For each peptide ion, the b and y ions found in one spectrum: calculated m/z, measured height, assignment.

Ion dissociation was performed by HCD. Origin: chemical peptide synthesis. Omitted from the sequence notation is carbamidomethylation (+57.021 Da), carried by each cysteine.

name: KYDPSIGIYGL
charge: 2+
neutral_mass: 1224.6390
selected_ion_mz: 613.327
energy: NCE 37
peakList:
- mz: 132.102
  intensity: 75
  ann: "y_1"
- mz: 189.123
  intensity: 100
  ann: "y_2"
- mz: 292.166
  intensity: 6
  ann: "b_2"
- mz: 352.187
  intensity: 35
  ann: "y_3"
- mz: 352.684
  intensity: 1
  ann: "b_6++"
- mz: 381.195
  intensity: 4
  ann: "b_7++"
- mz: 407.193
  intensity: 48
  ann: "b_3"
- mz: 591.277
  intensity: 13
  ann: "b_5"
- mz: 704.361
  intensity: 9
  ann: "b_6"
- mz: 761.383
  intensity: 42
  ann: "b_7"
- mz: 874.467
  intensity: 31
  ann: "b_8"
- mz: 1037.530
  intensity: 3
  ann: "b_9"
- mz: 1094.552
  intensity: 2
  ann: "b_10"

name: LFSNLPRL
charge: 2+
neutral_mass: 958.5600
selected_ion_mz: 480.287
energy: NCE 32
peakList:
- mz: 132.102
  intensity: 31
  ann: "y_1"
- mz: 261.160
  intensity: 15
  ann: "b_2"
- mz: 385.256
  intensity: 22
  ann: "y_3"
- mz: 498.340
  intensity: 15
  ann: "y_4"
- mz: 612.383
  intensity: 11
  ann: "y_5"
- mz: 699.415
  intensity: 100
  ann: "y_6"
- mz: 828.473
  intensity: 8
  ann: "b_7"
- mz: 846.483
  intensity: 25
  ann: "y_7"

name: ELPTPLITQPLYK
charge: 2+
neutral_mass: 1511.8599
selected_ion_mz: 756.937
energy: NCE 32
peakList:
- mz: 147.113
  intensity: 6
  ann: "y_1"
- mz: 243.134
  intensity: 14
  ann: "b_2"
- mz: 310.176
  intensity: 12
  ann: "y_2"
- mz: 340.187
  intensity: 3
  ann: "b_3"
- mz: 441.234
  intensity: 2
  ann: "b_4"
- mz: 520.313
  intensity: 56
  ann: "y_4"
- mz: 536.824
  intensity: 100
  ann: "y_9++"
- mz: 587.348
  intensity: 9
  ann: "y_10++"
- mz: 635.874
  intensity: 6
  ann: "y_11++"
- mz: 648.372
  intensity: 7
  ann: "y_5"
- mz: 651.371
  intensity: 1
  ann: "b_6"
- mz: 749.419
  intensity: 51
  ann: "y_6"
- mz: 764.455
  intensity: 1
  ann: "b_7"
- mz: 862.503
  intensity: 54
  ann: "y_7"
- mz: 975.587
  intensity: 20
  ann: "y_8"
- mz: 1072.640
  intensity: 92
  ann: "y_9"
- mz: 1173.688
  intensity: 9
  ann: "y_10"
- mz: 1270.741
  intensity: 17
  ann: "y_11"

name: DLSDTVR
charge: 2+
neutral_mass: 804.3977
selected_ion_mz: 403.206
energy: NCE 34
peakList:
- mz: 175.119
  intensity: 24
  ann: "y_1"
- mz: 229.118
  intensity: 9
  ann: "b_2"
- mz: 274.187
  intensity: 4
  ann: "y_2"
- mz: 375.235
  intensity: 41
  ann: "y_3"
- mz: 490.262
  intensity: 15
  ann: "y_4"
- mz: 577.294
  intensity: 100
  ann: "y_5"

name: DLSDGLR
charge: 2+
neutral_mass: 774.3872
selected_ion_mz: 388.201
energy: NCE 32
peakList:
- mz: 175.119
  intensity: 18
  ann: "y_1"
- mz: 229.118
  intensity: 7
  ann: "b_2"
- mz: 345.224
  intensity: 62
  ann: "y_3"
- mz: 460.251
  intensity: 15
  ann: "y_4"
- mz: 547.283
  intensity: 100
  ann: "y_5"

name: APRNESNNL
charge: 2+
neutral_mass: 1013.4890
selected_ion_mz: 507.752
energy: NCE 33
peakList:
- mz: 132.102
  intensity: 14
  ann: "y_1"
- mz: 169.097
  intensity: 4
  ann: "b_2"
- mz: 246.145
  intensity: 16
  ann: "y_2"
- mz: 284.646
  intensity: 7
  ann: "b_5++"
- mz: 325.198
  intensity: 7
  ann: "b_3"
- mz: 328.162
  intensity: 7
  ann: "b_6++"
- mz: 385.183
  intensity: 16
  ann: "b_7++"
- mz: 439.241
  intensity: 9
  ann: "b_4"
- mz: 442.204
  intensity: 13
  ann: "b_8++"
- mz: 568.284
  intensity: 36
  ann: "b_5"
- mz: 655.316
  intensity: 37
  ann: "b_6"
- mz: 769.359
  intensity: 100
  ann: "b_7"
- mz: 846.406
  intensity: 4
  ann: "y_7"
- mz: 883.402
  intensity: 47
  ann: "b_8"
- mz: 943.459
  intensity: 1
  ann: "y_8"

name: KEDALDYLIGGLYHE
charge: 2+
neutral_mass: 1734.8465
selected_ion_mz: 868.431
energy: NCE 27
peakList:
- mz: 148.060
  intensity: 2
  ann: "y_1"
- mz: 258.145
  intensity: 10
  ann: "b_2"
- mz: 285.119
  intensity: 100
  ann: "y_2"
- mz: 373.172
  intensity: 23
  ann: "b_3"
- mz: 444.209
  intensity: 14
  ann: "b_4"
- mz: 448.183
  intensity: 37
  ann: "y_3"
- mz: 557.293
  intensity: 35
  ann: "b_5"
- mz: 561.267
  intensity: 6
  ann: "y_4"
- mz: 618.288
  intensity: 20
  ann: "y_5"
- mz: 644.843
  intensity: 2
  ann: "b_12++"
- mz: 672.320
  intensity: 51
  ann: "b_6"
- mz: 675.310
  intensity: 96
  ann: "y_6"
- mz: 788.394
  intensity: 54
  ann: "y_7"
- mz: 794.904
  intensity: 66
  ann: "b_14++"
- mz: 835.383
  intensity: 23
  ann: "b_7"
- mz: 901.478
  intensity: 34
  ann: "y_8"
- mz: 948.467
  intensity: 37
  ann: "b_8"
- mz: 1061.551
  intensity: 47
  ann: "b_9"
- mz: 1064.541
  intensity: 46
  ann: "y_9"
- mz: 1118.573
  intensity: 8
  ann: "b_10"
- mz: 1175.594
  intensity: 8
  ann: "b_11"
- mz: 1179.568
  intensity: 39
  ann: "y_10"
- mz: 1288.678
  intensity: 17
  ann: "b_12"
- mz: 1292.652
  intensity: 13
  ann: "y_11"
- mz: 1363.689
  intensity: 10
  ann: "y_12"
- mz: 1451.742
  intensity: 18
  ann: "b_13"
- mz: 1478.716
  intensity: 9
  ann: "y_13"
- mz: 1607.759
  intensity: 3
  ann: "y_14"

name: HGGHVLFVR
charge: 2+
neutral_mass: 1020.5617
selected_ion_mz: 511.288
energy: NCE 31
peakList:
- mz: 175.119
  intensity: 93
  ann: "y_1"
- mz: 195.088
  intensity: 71
  ann: "b_2"
- mz: 252.109
  intensity: 25
  ann: "b_3"
- mz: 274.187
  intensity: 6
  ann: "y_2"
- mz: 374.698
  intensity: 10
  ann: "b_7++"
- mz: 385.737
  intensity: 12
  ann: "y_6++"
- mz: 389.168
  intensity: 12
  ann: "b_4"
- mz: 421.256
  intensity: 19
  ann: "y_3"
- mz: 442.759
  intensity: 57
  ann: "y_8++"
- mz: 488.236
  intensity: 13
  ann: "b_5"
- mz: 534.340
  intensity: 37
  ann: "y_4"
- mz: 601.320
  intensity: 43
  ann: "b_6"
- mz: 633.408
  intensity: 29
  ann: "y_5"
- mz: 748.389
  intensity: 7
  ann: "b_7"
- mz: 770.467
  intensity: 21
  ann: "y_6"
- mz: 827.489
  intensity: 55
  ann: "y_7"
- mz: 847.457
  intensity: 12
  ann: "b_8"
- mz: 884.510
  intensity: 100
  ann: "y_8"